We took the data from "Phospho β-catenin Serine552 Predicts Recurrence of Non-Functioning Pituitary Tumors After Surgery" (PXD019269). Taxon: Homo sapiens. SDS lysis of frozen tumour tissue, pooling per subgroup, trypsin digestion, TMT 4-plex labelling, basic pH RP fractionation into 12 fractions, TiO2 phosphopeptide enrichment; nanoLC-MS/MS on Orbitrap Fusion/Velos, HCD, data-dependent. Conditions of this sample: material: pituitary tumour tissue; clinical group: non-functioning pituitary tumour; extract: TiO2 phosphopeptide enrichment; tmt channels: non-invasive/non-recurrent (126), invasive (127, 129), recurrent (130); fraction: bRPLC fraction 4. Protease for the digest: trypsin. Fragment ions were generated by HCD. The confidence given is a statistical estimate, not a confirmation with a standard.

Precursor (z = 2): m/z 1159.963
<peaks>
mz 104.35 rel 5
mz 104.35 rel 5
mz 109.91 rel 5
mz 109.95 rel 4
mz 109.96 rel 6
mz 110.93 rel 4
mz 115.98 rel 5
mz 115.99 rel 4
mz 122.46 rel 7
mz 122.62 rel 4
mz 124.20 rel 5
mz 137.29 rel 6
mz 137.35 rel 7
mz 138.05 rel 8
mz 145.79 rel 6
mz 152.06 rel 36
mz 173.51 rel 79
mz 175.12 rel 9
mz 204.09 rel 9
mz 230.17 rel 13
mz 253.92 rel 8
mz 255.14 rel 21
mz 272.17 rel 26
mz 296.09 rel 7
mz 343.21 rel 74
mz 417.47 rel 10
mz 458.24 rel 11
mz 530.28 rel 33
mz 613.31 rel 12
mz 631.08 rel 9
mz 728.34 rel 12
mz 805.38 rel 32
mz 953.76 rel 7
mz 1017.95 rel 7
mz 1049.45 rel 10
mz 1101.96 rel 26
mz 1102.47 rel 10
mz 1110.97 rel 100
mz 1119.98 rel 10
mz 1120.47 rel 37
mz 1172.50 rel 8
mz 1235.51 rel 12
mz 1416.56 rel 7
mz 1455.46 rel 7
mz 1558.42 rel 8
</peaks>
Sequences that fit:
- (tmt)-GAGDT(ph)DEEGEEDAFEDAPR	firm, 99%
Theoretical neutral mass: 2317.9063 Da | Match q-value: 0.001 | Source protein: Formin-2 (FMN2, Q9NZ56) | Position in protein: 341-359 | Measured neutral mass: 2317.911 Da
Ions assigned: y1 (175.12); cleaved tag (230.17); y2-NH3 (255.14); y2 (272.17); y3 (343.21); y4 (458.24); b4 (530.28); b5-H3PO4 (613.31); b6-H3PO4 (728.34); y7 (805.38); y9 (1049.45); p-H3PO4(2+) (1110.97); b10-H3PO4 (1172.50); y11 (1235.51); b12-H3PO4 (1416.56)